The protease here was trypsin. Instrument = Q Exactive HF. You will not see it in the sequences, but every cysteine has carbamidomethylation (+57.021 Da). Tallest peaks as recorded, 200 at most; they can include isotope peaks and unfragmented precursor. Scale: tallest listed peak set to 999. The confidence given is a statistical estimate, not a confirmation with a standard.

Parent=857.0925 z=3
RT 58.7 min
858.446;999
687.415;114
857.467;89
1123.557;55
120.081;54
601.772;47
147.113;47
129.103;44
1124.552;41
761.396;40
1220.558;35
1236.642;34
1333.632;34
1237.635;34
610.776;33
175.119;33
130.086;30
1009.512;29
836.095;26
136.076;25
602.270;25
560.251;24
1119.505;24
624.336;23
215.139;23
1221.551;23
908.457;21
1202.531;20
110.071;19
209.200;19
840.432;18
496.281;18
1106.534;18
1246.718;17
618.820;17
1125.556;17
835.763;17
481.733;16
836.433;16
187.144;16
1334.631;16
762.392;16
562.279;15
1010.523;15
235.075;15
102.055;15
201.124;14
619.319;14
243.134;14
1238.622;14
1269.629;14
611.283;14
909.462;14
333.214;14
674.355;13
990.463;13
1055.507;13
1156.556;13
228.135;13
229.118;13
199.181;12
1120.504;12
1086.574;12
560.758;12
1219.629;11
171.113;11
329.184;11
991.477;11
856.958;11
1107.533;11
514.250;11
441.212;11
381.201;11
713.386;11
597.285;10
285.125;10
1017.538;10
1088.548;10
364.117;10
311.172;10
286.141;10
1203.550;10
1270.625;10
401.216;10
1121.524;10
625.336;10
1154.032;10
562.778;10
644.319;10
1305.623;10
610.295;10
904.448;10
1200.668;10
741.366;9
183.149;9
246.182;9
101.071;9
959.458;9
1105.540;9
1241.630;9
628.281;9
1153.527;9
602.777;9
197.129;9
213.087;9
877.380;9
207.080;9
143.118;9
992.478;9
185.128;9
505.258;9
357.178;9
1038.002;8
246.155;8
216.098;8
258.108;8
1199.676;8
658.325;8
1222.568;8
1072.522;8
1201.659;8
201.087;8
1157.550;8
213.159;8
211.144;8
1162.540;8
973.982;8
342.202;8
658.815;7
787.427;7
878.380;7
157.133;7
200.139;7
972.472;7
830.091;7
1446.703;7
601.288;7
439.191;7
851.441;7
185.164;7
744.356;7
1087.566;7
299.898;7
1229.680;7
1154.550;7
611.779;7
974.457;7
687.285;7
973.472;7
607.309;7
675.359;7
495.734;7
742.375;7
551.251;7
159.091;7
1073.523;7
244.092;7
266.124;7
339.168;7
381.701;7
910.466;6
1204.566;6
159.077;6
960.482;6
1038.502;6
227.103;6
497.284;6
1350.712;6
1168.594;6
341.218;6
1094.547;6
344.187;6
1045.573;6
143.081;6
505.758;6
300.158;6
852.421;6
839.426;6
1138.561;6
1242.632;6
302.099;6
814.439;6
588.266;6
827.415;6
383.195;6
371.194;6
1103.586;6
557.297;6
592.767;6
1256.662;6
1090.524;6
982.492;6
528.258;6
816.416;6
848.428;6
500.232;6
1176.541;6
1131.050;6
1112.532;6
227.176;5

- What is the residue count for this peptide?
  21 amino acid residues.

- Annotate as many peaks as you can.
  147.11 (y1), 246.18 (y2), 333.21 (y3), 496.28 (y4), 624.34 (y5), 761.40 (y6), 381.20 (y6++), 908.46 (y7), 1009.51 (y8), 505.26 (y8++), 1123.56 (y9), 562.28 (y9++), 1236.64 (y10), 618.82 (y10++), 904.45 (y15++), 1103.59 (y18++), 235.08 (b2), 364.12 (b3), 877.38 (b7), 439.19 (b7++), 990.46 (b8), 495.73 (b8++), 1119.51 (b9), 560.25 (b9++), 1220.56 (b10), 610.78 (b10++), 1333.63 (b11), 1446.70 (b12), 1162.54 (b19++), 129.10 (y1-H2O), 130.09 (y1-NH3), 607.31 (y5-NH3), 744.36 (y6-NH3), 1105.54 (y9-H2O), 1106.53 (y9-NH3), 1219.63 (y10-NH3), 1055.51 (b9-CH4SO), 551.25 (b9-H2O++), 1156.56 (b10-CH4SO), 1202.53 (b10-H2O), 601.77 (b10-H2O++), 1269.63 (b11-CH4SO), 658.33 (b11-H2O++), 658.82 (b11-NH3++), 1153.53 (b19-H2O++), 1203.55 (b20-NH3++), 207.08 (a2), 835.76 (parent-CH4SO+++), 187.14 (int. TI-CO), 197.13 (int. TI-H2O), 199.18 (int. II-CO), 200.14 (int. IN-CO), 201.12 (int. N(deam)I-CO), 215.14 (int. TI), 216.10 (int. NT), 227.18 (int. II), 228.14 (int. IN), 229.12 (int. N(deam)I), 243.13 (int. Q(deam)L), 266.12 (int. HQ), 311.17 (int. INT-H2O), 329.18 (int. INT), 341.22 (int. IIN), 101.07 (Q immonium), 102.06 (E immonium), 110.07 (H immonium), 120.08 (F immonium), 136.08 (Y immonium), 381.70 (y6++ isotope), 497.28 (y4 isotope), 505.76 (y8++ isotope), 560.76 (b9++ isotope), 562.78 (y9++ isotope), 602.27 (b10-H2O++ isotope), 602.78 (b10-H2O++ 2nd isotope), 611.28 (b10++ isotope), 611.78 (b10++ 2nd isotope), 619.32 (y10++ isotope), 625.34 (y5 isotope), 836.10 (parent-CH4SO+++ isotope), 836.43 (parent-CH4SO+++ 2nd isotope), 878.38 (b7 isotope), 909.46 (y7 isotope), 910.47 (y7 2nd isotope), 1010.52 (y8 isotope), 1107.53 (y9-NH3 isotope), 1120.50 (b9 isotope), 1124.55 (y9 isotope), 1125.56 (y9 2nd isotope), 1154.03 (b19-H2O++ isotope), 1157.55 (b10-CH4SO isotope), 1221.55 (b10 isotope), 1237.64 (y10 isotope), 1270.63 (b11-CH4SO isotope), 1334.63 (b11 isotope)

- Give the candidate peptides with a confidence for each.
  M(ox)SQ(deam)LERN(deam)IETIINTFHQYSVK
Confidence: confident, 98%

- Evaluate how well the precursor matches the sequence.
  Theoretical m/z = 857.0916, thus error = +1.0 ppm.

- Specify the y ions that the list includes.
  y1, y2, y3, y4, y5, y6, y7, y8, y9, y10, y15 and y18.